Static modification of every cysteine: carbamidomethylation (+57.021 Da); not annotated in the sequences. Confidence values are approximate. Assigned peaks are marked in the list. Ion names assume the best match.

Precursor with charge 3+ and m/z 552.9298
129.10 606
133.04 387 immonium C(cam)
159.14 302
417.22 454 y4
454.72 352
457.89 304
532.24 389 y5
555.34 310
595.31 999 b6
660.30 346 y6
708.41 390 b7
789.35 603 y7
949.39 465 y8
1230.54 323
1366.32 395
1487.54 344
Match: KPASPNICEQDNGAR [very likely, 90%]
Modified residues: only the fixed ones; Formula: C66H109N23O25S; Intensity explained: 58%; Bonds covered: 6 of 14; Species: Caenorhabditis elegans; Measured neutral mass: 1655.768 Da; Order not fixed by the main ion series: K1-N6, N12-R15

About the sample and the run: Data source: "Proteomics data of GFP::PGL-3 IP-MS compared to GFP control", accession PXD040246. Taxonomy: Caenorhabditis elegans. Sample conditions: material: embryos; treatment: heat stress (26 °C); extract: GFP-Trap immunoprecipitation. Proteins were digested with trypsin. The instrument was Orbitrap Exploris 480, and the fragmentation method was HCD.